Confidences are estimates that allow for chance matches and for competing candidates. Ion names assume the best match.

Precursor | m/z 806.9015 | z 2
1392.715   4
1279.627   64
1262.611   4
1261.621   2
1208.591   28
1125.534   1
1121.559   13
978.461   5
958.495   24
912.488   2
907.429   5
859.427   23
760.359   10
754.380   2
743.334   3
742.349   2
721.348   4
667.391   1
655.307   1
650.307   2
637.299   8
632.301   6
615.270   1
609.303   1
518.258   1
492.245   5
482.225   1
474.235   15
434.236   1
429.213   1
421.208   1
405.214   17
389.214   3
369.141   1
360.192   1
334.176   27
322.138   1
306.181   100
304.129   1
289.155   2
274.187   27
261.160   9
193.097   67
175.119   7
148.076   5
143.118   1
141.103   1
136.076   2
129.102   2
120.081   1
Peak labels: 175.119 = y1 +R | 274.187 = y2 +V | 389.214 = y3 +D | 518.258 = y4 +E | 632.301 = y5 +N | 760.359 = y6 +Q | 859.427 = y7 +V | 958.495 = y8 +V | 1121.559 = y9 +Y | 1208.591 = y10 +S | 1279.627 = y11 +A | 1392.715 = y12 +I | 334.176 = b2 +(+57.02)-YI | 405.214 = b3 +A | 492.245 = b4 +S | 655.307 = b5 +Y | 754.380 = b6 +V | 615.270 = y5-NH3 | 742.349 = y6-H2O | 743.334 = y6-NH3 | 421.208 = y7-H2O^2+ | 1261.621 = y11-H2O | 1262.611 = y11-NH3 | 474.235 = b4-H2O | 637.299 = b5-H2O | 193.097 = a1 | 306.181 = a2 | 304.129 = int. ASY-H2O | 322.138 = int. ASY | 136.076 = imm(Y)
Candidates:
* (+57.02)-YIASYVVQNEDVR	85%
Modified residues: carbamidomethylation on the N-terminus | Formula: C71H109N19O24 | Monoisotopic mass: 1611.7893 Da | Share of listed intensity explained: 90% | Cleavages seen: 12 of 12 | Measured neutral mass: 1611.788 Da

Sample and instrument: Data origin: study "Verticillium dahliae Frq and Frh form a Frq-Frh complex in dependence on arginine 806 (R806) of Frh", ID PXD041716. Species sampled: Verticillium dahliae JR2. Experimental condition: strain: JR2; material: mycelium; medium: simulated xylem medium; time: 2 days; extract: GFP pull-down eluate. The peptides result from digestion with trypsin. Run on Q Exactive HF. Fragment peaks have been charge-reduced to 1+ wherever their charge could be determined.